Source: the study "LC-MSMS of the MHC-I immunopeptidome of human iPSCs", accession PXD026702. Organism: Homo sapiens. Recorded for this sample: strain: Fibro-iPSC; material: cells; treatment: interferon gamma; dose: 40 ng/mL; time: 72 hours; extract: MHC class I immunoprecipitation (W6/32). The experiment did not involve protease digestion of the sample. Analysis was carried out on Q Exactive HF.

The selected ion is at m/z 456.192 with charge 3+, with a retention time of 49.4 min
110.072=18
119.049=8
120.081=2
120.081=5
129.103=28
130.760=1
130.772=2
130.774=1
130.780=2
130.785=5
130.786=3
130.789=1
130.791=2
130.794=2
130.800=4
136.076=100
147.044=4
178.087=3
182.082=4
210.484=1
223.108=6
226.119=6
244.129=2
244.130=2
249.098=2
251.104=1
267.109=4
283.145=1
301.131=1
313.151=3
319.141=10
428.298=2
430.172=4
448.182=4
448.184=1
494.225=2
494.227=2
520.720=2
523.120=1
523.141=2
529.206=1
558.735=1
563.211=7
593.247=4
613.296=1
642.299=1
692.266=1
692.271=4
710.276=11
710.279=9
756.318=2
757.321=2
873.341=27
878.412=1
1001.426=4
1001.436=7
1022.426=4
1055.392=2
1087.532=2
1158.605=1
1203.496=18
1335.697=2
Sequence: YSDKYFDEHY
P(correct): 0.99
Other candidates: -
Modified residues: none | Molecular formula: C64H79N13O21 | Matched intensity: 64% | Bond coverage: 9 of 9 | Protein's organism: Homo sapiens | Measured neutral mass: 1365.554 Da | Order not fixed by the main ion series: none
Annotation: 110.072 (imm(H)); 120.081 (imm(F)); 136.076 (imm(Y)); 182.082 (y1+); 223.108 (a2+); 244.130 (int. DK); 249.098 (int. EH-H2O); 251.104 (b2+); 267.109 (int. EH); 301.131 (y2-H2O+); 319.141 (y2+); 430.172 (y3-H2O+); 448.182 (y3+); 494.225 (b4+); 529.206 (int. FDEH); 558.735 (y8++); 563.211 (y4+); 593.247 (b9++); 692.266 (y5-H2O+); 710.279 (y5+); 873.341 (y6+); 1001.436 (y7+); 1203.496 (y9+)